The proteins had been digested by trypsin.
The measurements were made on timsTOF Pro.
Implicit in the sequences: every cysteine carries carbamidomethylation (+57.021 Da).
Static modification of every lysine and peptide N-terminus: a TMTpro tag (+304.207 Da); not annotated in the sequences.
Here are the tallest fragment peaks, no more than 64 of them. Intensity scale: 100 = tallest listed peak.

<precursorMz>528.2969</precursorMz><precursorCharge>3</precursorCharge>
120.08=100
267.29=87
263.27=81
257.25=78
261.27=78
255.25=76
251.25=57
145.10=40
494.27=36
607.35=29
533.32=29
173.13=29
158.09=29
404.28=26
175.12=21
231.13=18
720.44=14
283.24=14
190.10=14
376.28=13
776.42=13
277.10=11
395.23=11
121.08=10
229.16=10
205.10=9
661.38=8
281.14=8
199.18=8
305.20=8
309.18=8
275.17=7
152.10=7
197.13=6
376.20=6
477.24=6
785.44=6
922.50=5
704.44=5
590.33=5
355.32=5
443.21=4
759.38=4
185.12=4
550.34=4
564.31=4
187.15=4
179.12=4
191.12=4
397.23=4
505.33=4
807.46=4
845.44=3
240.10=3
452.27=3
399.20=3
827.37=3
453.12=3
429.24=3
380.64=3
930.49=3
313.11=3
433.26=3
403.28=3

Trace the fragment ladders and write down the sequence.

Precursor m/z = 528.2969, charge = 3+, neutral mass = 1581.869 Da.

y series, C-terminal end first, starting from the mass of water plus a proton (19.018):
y1 175.12: +156.10 = R
y 494.27: +319.15 = a gap (could be R + Y, in either order)
y 607.35: +113.08 = L/I
y 720.44: +113.09 = L/I
y 807.46: +87.02 = S
y 922.50: +115.04 = D
Gap from the last y ion to MH+: 660.38 = residues left unassigned

b-ion ladder, read starting at the N-terminus, from a single proton (1.007):
b1 404.28: +403.27 = V with the terminal +304.21
b2 533.32: +129.04 = E
b3 661.38: +128.06 = Q
b4 776.42: +115.04 = D

So far the sequence reads VEQDSLL<gap 319.15>R, with masses in place of the unread parts. L is written for L/I.

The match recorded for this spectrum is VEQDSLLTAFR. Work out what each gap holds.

TAF accounts for the 319.15 gap (calc. 319.153).
Calculated mass 1581.869 Da; observed 1581.869 Da.

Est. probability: 0.99
Peak identities:
120.08 Imm-F
158.09 y1-17
175.12 y1
376.20 y3-17
376.28 a1
395.23 y7-18^2
404.28 b1
477.24 y4-17
494.27 y4
505.33 a2
533.32 b2
590.33 y5-17
607.35 y5
661.38 b3
720.44 y6
759.38 b4-17
776.42 b4
807.46 y7
845.44 b5-18
922.50 y8